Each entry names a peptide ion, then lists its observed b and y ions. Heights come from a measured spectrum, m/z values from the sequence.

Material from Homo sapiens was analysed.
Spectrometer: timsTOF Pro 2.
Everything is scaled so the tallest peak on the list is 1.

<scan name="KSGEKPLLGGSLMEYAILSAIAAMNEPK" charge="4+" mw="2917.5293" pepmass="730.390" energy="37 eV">
<peak_mz>244.166 402.198 472.747 484.282 487.251 527.798 530.293 584.340 618.292 649.860 689.329 714.382 740.430 760.366 795.913 831.432 873.450 876.439 887.974 944.487 944.516 1031.519 1033.518 1054.589 1144.603 1257.687 1273.672 1491.788</peak_mz>
<ab>0.61 0.33 0.65 0.53 0.92 0.39 0.56 0.74 0.18 0.98 0.15 0.77 0.62 0.95 0.20 1.00 0.65 0.36 0.53 0.71 0.56 0.36 0.17 0.39 0.15 0.52 0.17 0.20</ab>
<ann>"y2" "b4" "y9²⁺" "b10²⁺" "y4" "b11²⁺" "b5" "b12²⁺" "y5" "b13²⁺" "y6" "b14²⁺" "b7" "y7" "b15²⁺" "b16²⁺" "y8" "y16²⁺" "b17²⁺" "y9" "b18²⁺" "y10" "y20²⁺" "b11" "y11" "y12" "b25²⁺" "y14"</ann>
</scan>

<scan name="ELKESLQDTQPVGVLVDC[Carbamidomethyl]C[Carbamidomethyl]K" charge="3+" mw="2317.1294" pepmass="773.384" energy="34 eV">
<peak_mz>307.143 472.240 500.271 522.764 525.260 573.786 582.201 586.793 587.304 637.815 681.269 700.388 762.899 794.354 819.441 828.446 926.489 943.473 950.443 1038.509 1044.521 1049.512 1146.565 1172.579 1375.671 1425.722</peak_mz>
<ab>0.79 0.26 0.31 0.58 0.58 1.00 0.16 0.14 0.63 0.64 0.41 0.65 0.30 0.51 0.40 0.14 0.28 0.27 0.75 0.60 0.19 0.44 0.60 0.12 0.46 0.25</ab>
<ann>"y2" "b8²⁺" "b4" "b9²⁺" "y9²⁺" "y10²⁺" "y4" "b10²⁺" "b5" "y11²⁺" "y5" "b6" "b14²⁺" "y6" "b15²⁺" "b7" "b17²⁺" "b8" "y8" "y18²⁺" "b9" "y9" "y10" "b10" "y12" "b13"</ann>
</scan>

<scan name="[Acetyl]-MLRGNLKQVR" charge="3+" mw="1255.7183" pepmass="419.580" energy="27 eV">
<peak_mz>274.187 402.246 407.748 485.799 530.341 542.341 614.308 727.392 757.468 855.487</peak_mz>
<ab>0.33 0.32 0.20 0.18 0.31 0.65 1.00 0.17 0.07 0.20</ab>
<ann>"y2" "y3" "y7²⁺" "y8²⁺" "y4" "y9²⁺" "b5" "b6" "y6" "b7"</ann>
</scan>

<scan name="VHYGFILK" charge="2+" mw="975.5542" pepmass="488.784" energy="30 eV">
<peak_mz>237.135 260.197 373.281 400.198 457.219 577.371 604.288 717.372 740.434 830.456 877.493</peak_mz>
<ab>0.65 0.16 0.57 0.64 0.69 0.93 1.00 0.88 0.72 0.33 0.33</ab>
<ann>"b2" "y2" "y3" "b3" "b4" "y5" "b5" "b6" "y6" "b7" "y7"</ann>
</scan>

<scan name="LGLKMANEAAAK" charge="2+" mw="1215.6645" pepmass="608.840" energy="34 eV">
<peak_mz>171.113 289.187 360.224 603.310 614.369 674.347 805.387 928.492 933.482</peak_mz>
<ab>0.60 0.79 1.00 0.50 0.17 0.47 0.86 0.52 0.43</ab>
<ann>"b2" "y3" "y4" "y6" "b6" "y7" "y8" "b9" "y9"</ann>
</scan>

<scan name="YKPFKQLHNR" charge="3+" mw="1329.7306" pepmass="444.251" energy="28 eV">
<peak_mz>289.162 398.233 426.221 471.767 520.293 539.305 667.363 795.458 942.527</peak_mz>
<ab>0.09 1.00 0.74 0.21 0.94 0.16 0.56 0.45 0.46</ab>
<ann>"y2" "y6²⁺" "y3" "y7²⁺" "y8²⁺" "y4" "y5" "y6" "y7"</ann>
</scan>

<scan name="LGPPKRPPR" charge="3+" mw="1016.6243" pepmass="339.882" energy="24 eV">
<peak_mz>369.224 375.740 424.267 452.777 750.473</peak_mz>
<ab>0.67 0.47 0.71 1.00 0.56</ab>
<ann>"y3" "y6²⁺" "y7²⁺" "y8²⁺" "y6"</ann>
</scan>

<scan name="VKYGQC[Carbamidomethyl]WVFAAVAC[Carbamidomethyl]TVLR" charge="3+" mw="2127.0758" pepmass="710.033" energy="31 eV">
<peak_mz>288.203 360.197 387.271 409.731 461.716 488.319 511.250 576.314 620.303 648.350 655.821 719.387 818.455 889.492 922.424 960.530 1015.011 1021.492 1107.598 1168.561 1206.666 1310.635</peak_mz>
<ab>0.12 0.66 0.26 0.12 0.40 0.58 0.64 0.71 0.12 1.00 0.32 0.51 0.12 0.12 0.12 0.49 0.72 0.32 0.47 0.27 0.24 0.44</ab>
<ann>"y2" "y6²⁺" "y3" "y7²⁺" "b7²⁺" "y4" "b8²⁺" "b5" "b10²⁺" "y5" "b11²⁺" "y6" "y7" "y8" "b7" "y9" "y17²⁺" "b8" "y10" "b9" "y11" "b11"</ann>
</scan>